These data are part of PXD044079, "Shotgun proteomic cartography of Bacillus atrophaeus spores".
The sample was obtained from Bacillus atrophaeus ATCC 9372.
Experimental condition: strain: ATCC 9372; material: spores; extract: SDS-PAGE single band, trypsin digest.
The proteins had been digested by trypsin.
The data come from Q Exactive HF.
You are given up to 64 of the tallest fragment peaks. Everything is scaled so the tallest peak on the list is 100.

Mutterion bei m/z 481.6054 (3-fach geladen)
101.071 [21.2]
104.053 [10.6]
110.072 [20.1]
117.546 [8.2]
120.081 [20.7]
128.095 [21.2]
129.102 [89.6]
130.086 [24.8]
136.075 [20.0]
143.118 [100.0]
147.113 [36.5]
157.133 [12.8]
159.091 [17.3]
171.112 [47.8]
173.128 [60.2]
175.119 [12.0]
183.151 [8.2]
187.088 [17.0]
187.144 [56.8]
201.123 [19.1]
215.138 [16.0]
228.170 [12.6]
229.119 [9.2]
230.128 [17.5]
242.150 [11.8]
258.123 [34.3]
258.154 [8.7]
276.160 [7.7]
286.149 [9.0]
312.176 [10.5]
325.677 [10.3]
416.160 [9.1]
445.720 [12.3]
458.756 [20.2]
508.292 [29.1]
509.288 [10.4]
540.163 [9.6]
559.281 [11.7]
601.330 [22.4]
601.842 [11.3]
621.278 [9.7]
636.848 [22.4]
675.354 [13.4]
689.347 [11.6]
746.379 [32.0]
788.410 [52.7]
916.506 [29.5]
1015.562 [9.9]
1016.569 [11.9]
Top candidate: GLAWVKVEQEGVK
ID confidence: confident, 99%
Elemental formula: C66H107N17O19; Theoretical neutral mass: 1441.7929 Da; Error: +1.0 ppm; Explained intensity: 58%; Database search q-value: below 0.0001; Protein match: Aspartate--tRNA(Asp/Asn) ligase (aspS, A0ABM5LZS3); Species: Bacillus atrophaeus; Order taken from the database: G1-L2, E8-V12
Peaks accounted for:
143.118: a2
129.102: y1-H2O
788.410: y7
171.112: b2
147.113: y1
258.123: AW internal
916.506: y8
508.292: y9++
130.086: y1-NH3
601.330: y10++
636.848: y11++
101.071: Imm-Q
458.756: y8++
201.123: VE-CO internal
230.128: AW-CO internal
159.091: Imm-W
228.170: y2-H2O
242.150: b3
689.347: y6
509.288: b5-H2O
229.119: VE internal